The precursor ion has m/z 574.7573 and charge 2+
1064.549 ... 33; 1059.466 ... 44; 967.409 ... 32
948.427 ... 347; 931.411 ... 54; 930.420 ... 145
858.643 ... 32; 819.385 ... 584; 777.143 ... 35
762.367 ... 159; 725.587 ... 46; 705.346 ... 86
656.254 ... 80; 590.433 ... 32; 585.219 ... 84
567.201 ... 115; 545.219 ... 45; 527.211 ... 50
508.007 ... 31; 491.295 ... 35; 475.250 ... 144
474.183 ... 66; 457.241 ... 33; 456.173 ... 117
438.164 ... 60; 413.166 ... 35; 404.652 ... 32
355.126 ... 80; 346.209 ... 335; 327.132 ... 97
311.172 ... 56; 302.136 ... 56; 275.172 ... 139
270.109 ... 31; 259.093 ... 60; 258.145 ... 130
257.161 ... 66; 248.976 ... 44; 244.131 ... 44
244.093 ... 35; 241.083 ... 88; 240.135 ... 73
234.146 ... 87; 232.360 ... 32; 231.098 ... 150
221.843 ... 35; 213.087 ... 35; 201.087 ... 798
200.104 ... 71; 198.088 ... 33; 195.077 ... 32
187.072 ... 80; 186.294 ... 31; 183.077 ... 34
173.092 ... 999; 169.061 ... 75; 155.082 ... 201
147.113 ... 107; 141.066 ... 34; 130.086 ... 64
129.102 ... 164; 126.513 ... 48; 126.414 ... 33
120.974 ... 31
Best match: AEEGGETEAQK
Estimated confidence: 98%
Other possibilities: none
Modified residues: none
Elemental formula: C45H73N13O22
Precursor error: +0.6 ppm
Share of listed intensity explained: 72%
Bonds covered: 8 of 10
Source protein: SH3 domain-binding glutamic acid-rich protein (SH3BGR, P55822)
Location: 172-182
Residues whose order the peaks leave open: A1-E2, E6-T7
Fragment matches: y1 = 147.11, y2 = 275.17, y3 = 346.21, y4 = 475.25, y6 = 705.35, y7 = 762.37, y8 = 819.39, y9 = 948.43, b2 = 201.09, y1-H2O = 129.10, y1-NH3 = 130.09, y2-H2O = 257.16, y2-NH3 = 258.15, y4-H2O = 457.24, y9-H2O = 930.42, y10-H2O = 1059.47, b2-H2O = 183.08, b7-H2O = 656.25, a2 = 173.09, a3 = 302.14, int(EG-H2O) = 169.06, int(EG) = 187.07, int(AQ) = 200.10, int(ET-H2O) = 213.09, int(ET) = 231.10, int(EE-H2O) = 241.08, int(EGG) = 244.09, int(EE) = 259.09

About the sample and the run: The specimen is from Homo sapiens. Sample details: clinical group: histologically normal; time: fetal; material: heart; extract: basic reversed-phase peptide fractionation; method: basic reversed-phase fractionation, LTQ Orbitrap Elite; fraction: 21. The proteins had been digested by trypsin. Fragmentation by HCD.